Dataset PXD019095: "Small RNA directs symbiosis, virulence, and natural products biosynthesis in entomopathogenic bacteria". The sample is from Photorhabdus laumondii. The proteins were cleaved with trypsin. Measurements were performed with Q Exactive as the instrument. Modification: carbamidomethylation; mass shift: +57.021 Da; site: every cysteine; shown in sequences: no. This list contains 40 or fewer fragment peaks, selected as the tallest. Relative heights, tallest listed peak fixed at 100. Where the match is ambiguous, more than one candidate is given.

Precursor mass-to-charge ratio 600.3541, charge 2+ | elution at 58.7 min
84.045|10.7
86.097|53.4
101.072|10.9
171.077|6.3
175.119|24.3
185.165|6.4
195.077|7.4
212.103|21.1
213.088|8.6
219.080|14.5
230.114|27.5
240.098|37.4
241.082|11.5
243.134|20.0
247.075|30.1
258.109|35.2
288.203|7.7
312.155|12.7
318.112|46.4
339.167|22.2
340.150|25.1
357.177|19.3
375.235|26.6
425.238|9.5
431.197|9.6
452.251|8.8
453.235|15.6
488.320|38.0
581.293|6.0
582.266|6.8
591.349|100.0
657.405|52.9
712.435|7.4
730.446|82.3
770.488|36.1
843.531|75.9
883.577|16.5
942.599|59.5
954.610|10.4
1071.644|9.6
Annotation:
- 175.119: y1
- 288.203: y2
- 375.235: y3
- 488.320: y4
- 730.446: y6
- 843.531: y7
- 942.599: y8
- 1071.644: y9
- 258.109: b2
- 357.177: b3
- 712.435: y6-H2O
- 240.098: b2-H2O
- 241.082: b2-NH3
- 339.167: b3-H2O
- 340.150: b3-NH3
- 452.251: b4-H2O
- 453.235: b4-NH3
- 581.293: b5-H2O
- 101.072: a1
- 230.114: a2
- 591.349: precursor-H2O++
- 243.134: internal LE
- 84.045: E-H2O immonium
- 86.097: L/I immonium
Shortlist: {"QEVLEILSIR": "99%"}
Chemical formula: C53H94N14O17
Calculated monoisotopic mass: 1198.6921 Da
Organism: Photorhabdus laumondii
Precursor neutral mass: 1198.694 Da
Residues the ladder does not order: E5-I6
Another precursor seems to contribute: DMALIGQALIR, charge 2, m/z 600.84; its peaks: b2 247.075, b3 318.112, b4 431.197, y6 657.405, y7 770.488, y8 883.577, y9 954.610